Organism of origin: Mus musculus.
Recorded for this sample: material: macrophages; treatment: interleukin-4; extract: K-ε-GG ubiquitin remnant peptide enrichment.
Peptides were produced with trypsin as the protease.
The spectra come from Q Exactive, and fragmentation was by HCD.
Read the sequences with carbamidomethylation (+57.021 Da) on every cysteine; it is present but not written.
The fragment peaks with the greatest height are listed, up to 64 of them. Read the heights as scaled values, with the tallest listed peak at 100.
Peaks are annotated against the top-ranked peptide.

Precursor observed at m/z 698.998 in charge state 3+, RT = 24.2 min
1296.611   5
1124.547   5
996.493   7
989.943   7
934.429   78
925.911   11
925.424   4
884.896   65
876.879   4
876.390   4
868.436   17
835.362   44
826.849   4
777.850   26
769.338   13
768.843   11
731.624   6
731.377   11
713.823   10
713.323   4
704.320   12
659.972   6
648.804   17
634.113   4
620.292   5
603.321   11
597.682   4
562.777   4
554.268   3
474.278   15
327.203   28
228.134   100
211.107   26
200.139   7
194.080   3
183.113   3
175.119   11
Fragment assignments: 175.12 y1 +R, 474.28 y3 +GK(+114.04), 603.32 y4 +E, 731.38 y5 +Q, 868.44 y6 +H, 996.49 y7 +Q, 1124.55 y8 +Q, 562.78 y8++, 620.29 y9++ +D, 1296.61 y10 +G, 648.80 y10++, 713.32 y11++ +E, 777.85 y12++ +E, 835.36 y13++ +D, 884.90 y14++ +V, 934.43 y15++ +V, 228.13 b2 +VQ, 327.20 b3 +V, 554.27 y8-NH3++, 704.32 y11-H2O++, 768.84 y12-H2O++, 769.34 y12-NH3++, 826.85 y13-NH3++, 876.39 y14-NH3++, 925.42 y15-H2O++, 925.91 y15-NH3++, 989.94 y16-NH3++, 211.11 b2-NH3, 200.14 a2
Assignment: VQVVDEEGDQQHQEGK(+114.04)R
Assignment confidence: secure, 99%
Modifications: a diglycine remnant of ubiquitin on K16
Theoretical neutral mass: 2093.9726 Da
Share of listed intensity explained: 93%
Bond coverage: 14 of 16
Protein match: Transcription factor Sp3 (Sp3, O70494)
Position in protein: 580-596